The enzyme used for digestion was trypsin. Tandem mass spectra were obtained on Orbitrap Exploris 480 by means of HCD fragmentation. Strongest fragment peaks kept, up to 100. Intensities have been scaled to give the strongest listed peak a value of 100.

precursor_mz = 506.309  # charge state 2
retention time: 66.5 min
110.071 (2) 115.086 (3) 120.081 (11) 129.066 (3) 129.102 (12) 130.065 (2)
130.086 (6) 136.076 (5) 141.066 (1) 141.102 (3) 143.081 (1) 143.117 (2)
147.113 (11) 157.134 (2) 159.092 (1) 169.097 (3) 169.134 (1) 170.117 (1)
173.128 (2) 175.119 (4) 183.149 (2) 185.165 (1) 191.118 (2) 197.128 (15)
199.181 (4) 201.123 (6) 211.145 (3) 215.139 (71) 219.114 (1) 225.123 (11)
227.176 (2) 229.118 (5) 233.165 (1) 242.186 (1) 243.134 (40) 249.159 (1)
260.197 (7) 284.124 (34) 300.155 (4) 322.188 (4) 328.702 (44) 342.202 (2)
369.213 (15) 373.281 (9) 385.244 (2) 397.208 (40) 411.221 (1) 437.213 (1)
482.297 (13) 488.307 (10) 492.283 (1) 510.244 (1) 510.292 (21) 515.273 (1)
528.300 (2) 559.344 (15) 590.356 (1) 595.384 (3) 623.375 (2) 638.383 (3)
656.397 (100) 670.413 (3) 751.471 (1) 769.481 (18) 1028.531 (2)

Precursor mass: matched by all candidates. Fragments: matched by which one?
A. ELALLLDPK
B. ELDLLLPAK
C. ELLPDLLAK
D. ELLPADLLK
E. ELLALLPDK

Which one? D, ELLPADLLK. Ion types: b and y; matched: 4 for A, 4 for B, 7 for C, 10 for D and 6 for E.

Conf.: 0.99
Peak assignments:
129.102 → y1-H2O
130.086 → y1-NH3
141.102 → int(PA-CO)
147.113 → y1
169.097 → int(PA)
183.149 → int(LP-CO)
199.181 → int(LL-CO)
201.123 → int(DL-CO)
211.145 → int(LP)
215.139 → a2
225.123 → b2-H2O
227.176 → int(LL)
229.118 → int(DL)
242.186 → y2-H2O
243.134 → b2
260.197 → y2
284.124 → int(PAD)
300.155 → int(ADL)
328.702 → y6²⁺
342.202 → int(DLL)
373.281 → y3
385.244 → y7²⁺
397.208 → int(LPAD)
488.307 → y4
510.292 → int(PADLL)
559.344 → y5
638.383 → y6-H2O
656.397 → y6
751.471 → y7-H2O
769.481 → y7